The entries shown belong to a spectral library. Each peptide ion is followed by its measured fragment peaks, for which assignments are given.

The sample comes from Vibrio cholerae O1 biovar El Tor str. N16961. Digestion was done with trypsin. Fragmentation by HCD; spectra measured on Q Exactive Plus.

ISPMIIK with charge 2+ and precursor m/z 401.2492
601.373 : 100 "y5"
173.128 : 82 "a2"
342.184 : 75 "int. PMI"
229.100 : 71 "int. PM"
688.403 : 44 "y6"
201.123 : 43 "b2"
129.102 : 31 "y1-H2O"
504.321 : 28 "y4"
301.191 : 28 "y5²⁺"
260.196 : 26 "y2"
147.113 : 26 "y1"
373.279 : 26 "y3"
201.105 : 20 "int. PM-CO"
429.208 : 19
455.268 : 18 "int. PMII"
316.132 : 15 "int. SPM"
199.180 : 15
175.118 : 13
130.086 : 13 "y1-NH3"
542.309 : 13 "b5"
233.165 : 10
545.325 : 10
153.102 : 10
120.081 : 6
187.087 : 6
427.274 : 6
104.053 : 5 "imm. M"
245.131 : 5 "int. MI"
155.118 : 5
559.327 : 5
300.157 : 4
242.186 : 4 "y2-H2O"
514.305 : 3 "a5"
187.145 : 3
132.081 : 3
258.122 : 3
128.107 : 3
185.093 : 3 "int. SP"
156.103 : 3
Certainty: 99%

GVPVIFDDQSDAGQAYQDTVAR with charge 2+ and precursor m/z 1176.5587
197.128 : 100 "int. VP"
1108.535 : 67 "y10"
169.133 : 64 "int. VP-CO"
310.211 : 58 "int. PVI"
923.455 : 57 "y8"
1381.636 : 54 "y13"
852.419 : 53 "y7"
1179.572 : 51 "y11"
689.356 : 43 "y6"
446.271 : 39 "y4"
254.149 : 35 "b3"
353.217 : 34 "b4"
572.306 : 34 "int. PVIFD"
561.298 : 33 "y5"
1294.599 : 33 "y12"
466.301 : 30 "b5"
1098.511 : 29 "y20²⁺"
246.155 : 29 "y2"
367.233 : 28
1886.814 : 26 "y17"
777.387 : 26
687.333 : 24 "int. PVIFDD"
175.118 : 23 "y1"
1739.742 : 23 "y16"
1624.717 : 20 "y15"
438.307 : 20 "a5"
1509.690 : 17 "y14"
1051.515 : 17 "y9"
325.222 : 15 "a4"
1017.450 : 13
457.279 : 13 "int. PVIF"
1090.003 : 12 "y20-NH3²⁺"
345.223 : 12 "y3"
1492.668 : 10 "y14-NH3"
815.392 : 10
429.286 : 10
613.370 : 10 "b6"
282.217 : 9
1089.502 : 8 "y20-H2O²⁺"
514.301 : 8
214.154 : 8
585.375 : 7 "a6"
129.102 : 7 "a2"
491.213 : 7 "int. IFDD"
1999.905 : 6 "y18"
523.263 : 6
1000.451 : 6 "y18²⁺"
704.362 : 5
1088.488 : 5
902.425 : 5
506.184 : 5 "int. FDDQ"
376.186 : 5 "int. IFD"
669.323 : 5
233.164 : 5 "int. IF-CO"
1273.569 : 5
708.244 : 4
619.270 : 4
261.159 : 4 "int. IF"
1162.541 : 4 "y11-NH3"
1034.492 : 4 "y9-NH3"
971.477 : 4 "b9"
115.086 : 4
120.080 : 4 "imm. F"
378.128 : 4 "int. FDD"
Certainty: 99%

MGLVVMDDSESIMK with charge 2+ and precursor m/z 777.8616
302.152 : 100 "b3"
1154.503 : 90 "y10"
1055.435 : 82 "y9"
189.069 : 43 "b2"
373.225 : 35 "y3-H2O"
924.395 : 35 "y8"
401.220 : 30 "b4"
1253.571 : 25 "y11"
530.328 : 18
814.512 : 17
270.180 : 16 "int. GLV"
743.477 : 15
694.341 : 15 "y6"
809.368 : 15 "y7"
478.268 : 15 "y4"
457.244 : 14
1042.623 : 12
666.323 : 11
147.112 : 11 "y1"
278.152 : 11 "y2"
110.071 : 10
185.164 : 10 "int. LV-CO"
129.102 : 9 "y1-H2O"
333.191 : 9
104.053 : 9 "imm. M"
1170.685 : 9
175.119 : 8
274.158 : 8 "a3"
356.199 : 7
288.202 : 7
369.249 : 7 "int. GLVV"
927.599 : 7
472.295 : 7 "a5"
706.344 : 7
171.149 : 7 "int. VV-CO"
171.112 : 7 "int. GL"
500.288 : 6 "b5"
1069.512 : 6
288.137 : 6
391.236 : 6 "y3"
199.143 : 6 "int. VV"
587.387 : 5
645.339 : 5
101.071 : 5
387.204 : 5
213.159 : 5 "int. LV"
706.008 : 5
455.269 : 5
257.130 : 5
130.086 : 4 "y1-NH3"
474.301 : 4
200.138 : 4
760.272 : 4
607.312 : 4 "y5"
1423.678 : 4 "y13"
746.256 : 4
231.115 : 4 "int. VM"
1136.491 : 3 "y10-H2O"
832.477 : 3
611.363 : 3
416.250 : 3
1227.569 : 3
859.343 : 3
647.179 : 3
Certainty: 99%

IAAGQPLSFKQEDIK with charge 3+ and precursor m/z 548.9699
1204.651 : 100 "y10"
157.133 : 72 "a2"
260.195 : 62 "y2"
185.127 : 60 "b2"
994.515 : 37 "y8"
101.071 : 37 "imm. Q"
129.102 : 33 "y1-H2O"
147.112 : 33 "y1"
602.829 : 32 "y10²⁺"
945.464 : 32
143.081 : 29 "int. AA"
217.128 : 23
186.086 : 20 "int. GQ"
257.123 : 20 "int. AGQ"
130.086 : 17 "y1-NH3"
730.886 : 17 "y13²⁺"
183.148 : 16 "int. PL-CO"
1058.548 : 16
129.065 : 14 "int. AG"
211.143 : 13 "int. PL"
760.415 : 13 "y6"
632.320 : 13 "y5"
328.159 : 13 "int. AAGQ"
1107.597 : 12 "y9"
1201.580 : 12
907.482 : 11 "y7"
766.398 : 11 "y14²⁺"
115.086 : 11 "int. AA-CO"
201.122 : 9 "int. LS"
298.174 : 9 "int. PLS"
120.080 : 8 "imm. F"
658.348 : 8 "y11-NH3²⁺"
146.092 : 8
136.075 : 7
848.409 : 7
614.312 : 7 "y5-H2O"
185.164 : 6
169.060 : 6
531.254 : 6
175.118 : 6
242.185 : 6 "y2-H2O"
1273.595 : 6
573.335 : 6 "int. PLSFK"
1186.634 : 6 "y10-H2O"
200.102 : 6 "int. AAG"
735.330 : 6
1272.598 : 6
530.266 : 5
375.223 : 5 "y3"
504.262 : 5 "y4"
256.164 : 5 "b3"
683.375 : 5
695.871 : 5 "y12²⁺ 13C"
110.071 : 3
695.365 : 3 "y12²⁺"
657.851 : 3 "y11-H2O²⁺"
187.143 : 3
615.304 : 3
229.128 : 3
532.250 : 3
187.106 : 3
143.118 : 3
830.431 : 3
171.112 : 2
Certainty: 99%